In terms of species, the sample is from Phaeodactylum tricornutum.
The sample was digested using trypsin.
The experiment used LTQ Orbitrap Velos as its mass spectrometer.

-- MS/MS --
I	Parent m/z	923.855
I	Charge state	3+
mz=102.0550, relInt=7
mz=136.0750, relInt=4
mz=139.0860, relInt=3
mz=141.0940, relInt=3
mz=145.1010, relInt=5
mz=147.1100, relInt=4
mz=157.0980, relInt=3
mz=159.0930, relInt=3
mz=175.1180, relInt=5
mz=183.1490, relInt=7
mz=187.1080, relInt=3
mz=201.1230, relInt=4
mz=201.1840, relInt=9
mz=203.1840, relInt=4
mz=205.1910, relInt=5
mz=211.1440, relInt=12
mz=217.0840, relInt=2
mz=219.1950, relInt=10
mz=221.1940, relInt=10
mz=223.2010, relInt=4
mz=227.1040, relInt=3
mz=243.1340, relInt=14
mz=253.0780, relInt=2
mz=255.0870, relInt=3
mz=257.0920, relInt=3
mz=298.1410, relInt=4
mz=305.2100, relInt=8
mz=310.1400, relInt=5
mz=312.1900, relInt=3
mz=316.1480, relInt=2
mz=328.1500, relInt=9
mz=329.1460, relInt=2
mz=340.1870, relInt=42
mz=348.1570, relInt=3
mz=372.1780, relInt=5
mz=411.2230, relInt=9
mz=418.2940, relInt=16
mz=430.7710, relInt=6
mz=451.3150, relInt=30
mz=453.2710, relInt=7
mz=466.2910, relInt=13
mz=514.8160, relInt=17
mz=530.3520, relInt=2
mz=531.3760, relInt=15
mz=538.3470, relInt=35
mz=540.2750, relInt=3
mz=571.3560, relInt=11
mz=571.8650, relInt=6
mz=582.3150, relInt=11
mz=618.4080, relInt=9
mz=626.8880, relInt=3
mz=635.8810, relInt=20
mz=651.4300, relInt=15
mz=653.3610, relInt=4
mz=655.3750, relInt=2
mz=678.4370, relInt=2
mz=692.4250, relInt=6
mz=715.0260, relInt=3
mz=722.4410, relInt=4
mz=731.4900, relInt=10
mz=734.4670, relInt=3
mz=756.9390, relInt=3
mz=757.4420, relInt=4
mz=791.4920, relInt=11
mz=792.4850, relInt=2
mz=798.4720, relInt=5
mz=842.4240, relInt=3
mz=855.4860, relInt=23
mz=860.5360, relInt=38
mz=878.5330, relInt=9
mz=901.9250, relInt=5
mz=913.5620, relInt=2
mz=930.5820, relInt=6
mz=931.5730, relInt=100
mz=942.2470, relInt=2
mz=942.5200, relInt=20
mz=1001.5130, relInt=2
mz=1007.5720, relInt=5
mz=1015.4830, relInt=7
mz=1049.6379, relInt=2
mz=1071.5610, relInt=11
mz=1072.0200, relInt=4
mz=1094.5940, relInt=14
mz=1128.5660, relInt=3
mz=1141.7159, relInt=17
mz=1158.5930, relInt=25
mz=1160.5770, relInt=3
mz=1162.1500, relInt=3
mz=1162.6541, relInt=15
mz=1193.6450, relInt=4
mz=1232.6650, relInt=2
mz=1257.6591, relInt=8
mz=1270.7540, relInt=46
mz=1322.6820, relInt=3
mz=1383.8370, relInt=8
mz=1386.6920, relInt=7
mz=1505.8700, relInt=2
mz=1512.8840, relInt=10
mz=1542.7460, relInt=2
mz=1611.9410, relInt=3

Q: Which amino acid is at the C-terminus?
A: K = lysine.

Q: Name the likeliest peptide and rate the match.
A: [iTRAQ8plex]-LLSLEAPLEIEVSESGM[Oxidation]LSK[iTRAQ8plex] (high, 99%)

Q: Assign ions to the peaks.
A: 102.06 = E immonium | 183.15 = internal-PL-CO | 187.11 = internal-VS | 201.12 = internal-LS | 211.14 = internal-PL | 243.13 = internal-LE | 305.21 = tag ion | 316.15 = internal-EVS | 340.19 = internal-PLE | 348.16 = internal-M[Oxidation]LS | 411.22 = internal-LEAP | 418.29 = b1 | 451.32 = y1 | 453.27 = internal-PLEI | 531.38 = b2 | 538.35 = y2 | 618.41 = b3 | 651.43 = y3 | 731.49 = b4 | 734.47 = y4-CH4SO | 791.49 = y5-CH4SO | 798.47 = y4 | 855.49 = y5 | 860.54 = b5 | 913.56 = b6-H2O | 931.57 = b6 | 942.52 = y6 | 1071.56 = y7 | 1094.59 = y8-CH4SO | 1141.72 = b8 | 1158.59 = y8 | 1257.66 = y9 | 1270.75 = b9 | 1383.84 = b10 | 1386.69 = y10 | 1512.88 = b11 | 1611.94 = b12

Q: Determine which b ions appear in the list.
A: b1, b2, b3, b4, b5, b6, b8, b9, b10, b11 and b12.

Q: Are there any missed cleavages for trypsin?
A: No.

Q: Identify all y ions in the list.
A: y1, y2, y3, y4, y5, y6, y7, y8, y9 and y10.

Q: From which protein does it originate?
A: Uncharacterized protein (PTTT1_LOCUS10770, A0A8J9SR92), residues 180 to 199.